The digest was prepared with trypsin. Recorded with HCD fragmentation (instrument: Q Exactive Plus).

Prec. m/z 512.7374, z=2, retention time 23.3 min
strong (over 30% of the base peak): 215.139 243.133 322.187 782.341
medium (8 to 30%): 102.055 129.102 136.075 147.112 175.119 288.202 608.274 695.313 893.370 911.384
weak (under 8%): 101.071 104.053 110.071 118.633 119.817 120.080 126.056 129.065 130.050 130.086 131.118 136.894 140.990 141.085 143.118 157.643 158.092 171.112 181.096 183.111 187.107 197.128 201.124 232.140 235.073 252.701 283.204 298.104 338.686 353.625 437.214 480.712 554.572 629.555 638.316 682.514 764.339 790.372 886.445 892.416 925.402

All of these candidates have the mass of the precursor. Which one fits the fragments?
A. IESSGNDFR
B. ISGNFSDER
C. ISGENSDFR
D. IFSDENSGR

IESSGNDFR, candidate A. Count of matched b and y ions: 8 for A, 3 for B, 5 for C and 3 for D.

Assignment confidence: almost certain
Peak labels:
E immonium: 102.06
F immonium: 120.08
y1-NH3: 158.09
y1: 175.12
a2: 215.14
b2: 243.13
y2: 322.19
y3: 437.21
y5: 608.27
y6: 695.31
y7: 782.34
y8-H2O: 893.37
y8: 911.38